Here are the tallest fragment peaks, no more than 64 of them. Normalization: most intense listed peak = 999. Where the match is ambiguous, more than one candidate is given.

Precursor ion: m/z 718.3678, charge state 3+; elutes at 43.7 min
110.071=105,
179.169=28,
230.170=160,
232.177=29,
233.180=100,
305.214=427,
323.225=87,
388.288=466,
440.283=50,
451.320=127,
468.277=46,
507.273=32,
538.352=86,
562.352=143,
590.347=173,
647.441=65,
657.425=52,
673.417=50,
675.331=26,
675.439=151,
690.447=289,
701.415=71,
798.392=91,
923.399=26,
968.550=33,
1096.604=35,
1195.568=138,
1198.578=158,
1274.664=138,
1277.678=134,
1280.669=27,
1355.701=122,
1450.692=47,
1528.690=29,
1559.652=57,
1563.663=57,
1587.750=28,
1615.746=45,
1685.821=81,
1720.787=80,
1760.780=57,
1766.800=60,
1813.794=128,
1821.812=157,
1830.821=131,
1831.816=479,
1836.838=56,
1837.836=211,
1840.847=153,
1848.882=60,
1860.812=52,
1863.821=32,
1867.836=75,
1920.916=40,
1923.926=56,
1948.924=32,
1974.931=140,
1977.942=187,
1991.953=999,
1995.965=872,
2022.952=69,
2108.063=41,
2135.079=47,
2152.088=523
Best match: no confident match
Neutral mass: 2152.082 Da

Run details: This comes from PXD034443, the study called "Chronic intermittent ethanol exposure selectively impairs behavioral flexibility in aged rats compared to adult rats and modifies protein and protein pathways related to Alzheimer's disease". Material from Rattus norvegicus was analysed. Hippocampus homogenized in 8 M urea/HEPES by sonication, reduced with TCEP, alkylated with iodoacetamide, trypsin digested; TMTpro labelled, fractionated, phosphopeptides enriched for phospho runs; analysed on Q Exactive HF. Sample conditions: material: hippocampus; time: aged (70 weeks old at start); tmt mix: ethanol gavage and water gavage rats; fraction: 3. Protease for the digest: trypsin. Instrument = Q Exactive HF.